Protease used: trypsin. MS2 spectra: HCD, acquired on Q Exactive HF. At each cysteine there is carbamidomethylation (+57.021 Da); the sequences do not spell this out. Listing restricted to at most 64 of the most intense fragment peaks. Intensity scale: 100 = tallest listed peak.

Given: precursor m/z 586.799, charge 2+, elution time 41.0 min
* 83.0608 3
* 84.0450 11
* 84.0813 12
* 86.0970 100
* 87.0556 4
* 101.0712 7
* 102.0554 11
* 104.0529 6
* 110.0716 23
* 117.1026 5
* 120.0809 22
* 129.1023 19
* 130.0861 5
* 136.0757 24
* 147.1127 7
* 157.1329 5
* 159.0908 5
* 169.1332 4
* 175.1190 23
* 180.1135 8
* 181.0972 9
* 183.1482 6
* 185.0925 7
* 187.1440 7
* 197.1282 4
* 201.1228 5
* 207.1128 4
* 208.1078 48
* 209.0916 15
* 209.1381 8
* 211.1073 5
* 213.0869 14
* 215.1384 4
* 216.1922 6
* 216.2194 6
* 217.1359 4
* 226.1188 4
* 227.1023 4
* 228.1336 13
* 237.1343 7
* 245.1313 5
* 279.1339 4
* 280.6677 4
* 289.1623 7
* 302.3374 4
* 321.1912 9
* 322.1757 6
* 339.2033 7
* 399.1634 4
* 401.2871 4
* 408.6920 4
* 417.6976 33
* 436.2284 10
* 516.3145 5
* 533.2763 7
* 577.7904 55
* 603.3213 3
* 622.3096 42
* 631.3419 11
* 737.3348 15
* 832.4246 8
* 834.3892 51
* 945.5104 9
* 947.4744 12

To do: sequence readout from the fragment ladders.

The neutral mass is 1171.583 Da for the 2+ precursor at m/z 586.799.

From the C-terminus, the y series, with water plus one proton (19.018) as its origin:
y1 175.1190: +156.1012 = R
y2 289.1623: +114.0433 = N
y3 436.2284: +147.0661 = F
y4 622.3096: +186.0812 = W
y5 737.3348: +115.0252 = D
y6 834.3892: +97.0544 = P
y7 947.4744: +113.0852 = L/I
MH+ exceeds the last y ion by 225.12, corresponding to a gap that fits P + Q (order open)

The b-ion series, read from the N-terminus, with a start of 1.007 (one proton):
b2 226.1188: +225.1115 = a gap that fits P + Q (order open)
b3 339.2033: +113.0845 = L/I

So far the sequence reads <gap 225.1115>LPDWFNR, with masses in place of the unread parts. Mass does not tell L from I, so L stands for either.

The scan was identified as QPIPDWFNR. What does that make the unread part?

Gap 225.1115 -> QP (225.111)
Peptide mass: 1171.577 Da (calculated).

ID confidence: high, 99%
Marked peaks:
immonium Q-NH3: 84.0450
immonium L/I: 86.0970
immonium N: 87.0556
a1: 101.0712
immonium F: 120.0809
immonium W: 159.0908
y1: 175.1190
int. PD-CO: 185.0925
b2-H2O: 208.1078
b2-NH3: 209.0916
int. PD: 213.0869
b2: 226.1188
y2: 289.1623
b3-H2O: 321.1912
b3-NH3: 322.1757
b3: 339.2033
int. PDW: 399.1634
y6-H2O^2+: 408.6920
y6^2+: 417.6976
y3: 436.2284
b5-H2O: 533.2763
precursor-H2O^2+: 577.7904
y4: 622.3096
y5: 737.3348
y6: 834.3892
y7: 947.4744